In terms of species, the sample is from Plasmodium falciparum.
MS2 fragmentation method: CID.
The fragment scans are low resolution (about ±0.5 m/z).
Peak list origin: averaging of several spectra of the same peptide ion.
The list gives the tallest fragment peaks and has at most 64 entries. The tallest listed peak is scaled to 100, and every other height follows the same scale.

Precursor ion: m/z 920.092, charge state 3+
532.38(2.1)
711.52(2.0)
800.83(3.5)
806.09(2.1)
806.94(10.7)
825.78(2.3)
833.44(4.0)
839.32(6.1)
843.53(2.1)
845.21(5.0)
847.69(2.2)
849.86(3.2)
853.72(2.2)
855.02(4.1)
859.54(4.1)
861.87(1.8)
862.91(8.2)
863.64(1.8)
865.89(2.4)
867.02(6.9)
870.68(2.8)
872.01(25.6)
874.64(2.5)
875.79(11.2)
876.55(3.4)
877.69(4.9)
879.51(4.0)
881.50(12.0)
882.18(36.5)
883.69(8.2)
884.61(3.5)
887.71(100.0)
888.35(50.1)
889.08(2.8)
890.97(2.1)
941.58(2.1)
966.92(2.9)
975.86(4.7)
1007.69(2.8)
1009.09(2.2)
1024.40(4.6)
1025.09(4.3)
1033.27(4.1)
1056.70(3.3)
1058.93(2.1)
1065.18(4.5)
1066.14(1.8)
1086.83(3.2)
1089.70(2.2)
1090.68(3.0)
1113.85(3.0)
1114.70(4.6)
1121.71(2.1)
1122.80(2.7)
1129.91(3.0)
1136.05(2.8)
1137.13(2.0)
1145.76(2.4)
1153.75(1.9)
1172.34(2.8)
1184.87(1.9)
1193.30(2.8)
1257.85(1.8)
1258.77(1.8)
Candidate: LLQQIDS(ph)DERNEEMKSDDKKEK [likely]; else LLQQIDSDERNEEMKS(ph)DDKKEK [long shot]
These differ only in where the modification sits.
What each peak is under the best match: 532.38 y4 | 882.18 b14-H2O++ or y21+++ | 883.69 y14++ | 887.71 precursor-H3PO4+++ | 1007.69 b17-H3PO4++ | 1065.18 b18-H3PO4++ | 1089.70 y18-H3PO4++ | 1193.30 b20-H3PO4++